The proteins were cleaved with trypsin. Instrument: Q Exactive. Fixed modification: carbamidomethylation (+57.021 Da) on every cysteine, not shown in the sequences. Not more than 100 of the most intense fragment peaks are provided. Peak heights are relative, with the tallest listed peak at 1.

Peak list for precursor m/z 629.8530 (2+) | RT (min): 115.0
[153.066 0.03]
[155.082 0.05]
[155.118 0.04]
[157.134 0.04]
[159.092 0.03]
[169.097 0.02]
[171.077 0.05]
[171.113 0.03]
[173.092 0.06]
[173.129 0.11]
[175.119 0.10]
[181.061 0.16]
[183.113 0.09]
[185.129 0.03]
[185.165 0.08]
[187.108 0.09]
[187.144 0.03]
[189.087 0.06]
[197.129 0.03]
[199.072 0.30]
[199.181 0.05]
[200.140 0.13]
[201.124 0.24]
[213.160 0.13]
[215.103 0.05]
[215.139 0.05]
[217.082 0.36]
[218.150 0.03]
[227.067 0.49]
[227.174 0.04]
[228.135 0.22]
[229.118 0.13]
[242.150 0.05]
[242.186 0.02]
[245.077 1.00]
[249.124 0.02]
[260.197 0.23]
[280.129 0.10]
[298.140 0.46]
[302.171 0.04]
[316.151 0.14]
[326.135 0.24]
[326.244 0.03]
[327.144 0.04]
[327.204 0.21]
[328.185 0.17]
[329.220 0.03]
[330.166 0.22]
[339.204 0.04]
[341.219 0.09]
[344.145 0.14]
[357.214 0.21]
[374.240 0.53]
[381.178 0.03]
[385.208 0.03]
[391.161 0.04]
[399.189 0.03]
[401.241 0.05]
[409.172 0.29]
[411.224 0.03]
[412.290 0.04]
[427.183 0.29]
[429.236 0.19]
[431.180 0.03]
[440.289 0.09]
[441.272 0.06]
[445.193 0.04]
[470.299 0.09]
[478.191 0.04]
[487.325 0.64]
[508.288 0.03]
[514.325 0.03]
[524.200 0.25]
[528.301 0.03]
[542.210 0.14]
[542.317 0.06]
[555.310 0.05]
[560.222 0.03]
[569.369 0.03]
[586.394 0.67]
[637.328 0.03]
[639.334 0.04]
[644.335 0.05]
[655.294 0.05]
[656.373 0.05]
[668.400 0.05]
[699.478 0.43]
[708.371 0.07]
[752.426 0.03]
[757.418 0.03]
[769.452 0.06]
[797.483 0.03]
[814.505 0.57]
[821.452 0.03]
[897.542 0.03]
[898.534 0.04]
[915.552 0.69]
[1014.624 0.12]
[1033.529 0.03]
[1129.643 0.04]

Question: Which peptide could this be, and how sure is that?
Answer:
* EDVTDIVLNLK [firm, 99%]

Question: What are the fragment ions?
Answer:
* 245.077 = b2
* 915.552 = y8
* 586.394 = y5
* 487.325 = y4
* 814.505 = y7
* 374.240 = y3
* 227.067 = b2-H2O
* 699.478 = y6
* 217.082 = a2
* 427.183 = b4-H2O
* 326.135 = b3-H2O
* 201.124 = int. VT
* 260.197 = y2
* 228.135 = int. LN
* 330.166 = int. TDI
* 357.214 = y3-NH3
* 327.204 = int. VLN
* 429.236 = int. VTDI
* 328.185 = int. DIV
* 542.210 = b5-H2O
* 316.151 = a3
* 344.145 = b3
* 200.140 = int. LN-CO
* 229.118 = int. DI
* 213.160 = int. IV
* 1014.624 = y9
* 173.129 = int. VT-CO
* 470.299 = y4-NH3
* 187.108 = int. DV-CO
* 183.113 = int. VT-H2O
* 341.219 = int. LNL
* 440.289 = int. IVLN
* 185.165 = int. IV-CO
* 441.272 = int. DIVL
* 215.103 = int. DV
* 655.294 = b6-H2O
* 898.534 = y8-NH3
* 445.193 = b4
* 1129.643 = y10
* 560.222 = b5
* 326.244 = int. IVL
* 569.369 = y5-NH3
* 431.180 = int. DVTD
* 797.483 = y7-NH3
* 897.542 = y8-H2O
* 242.186 = y2-H2O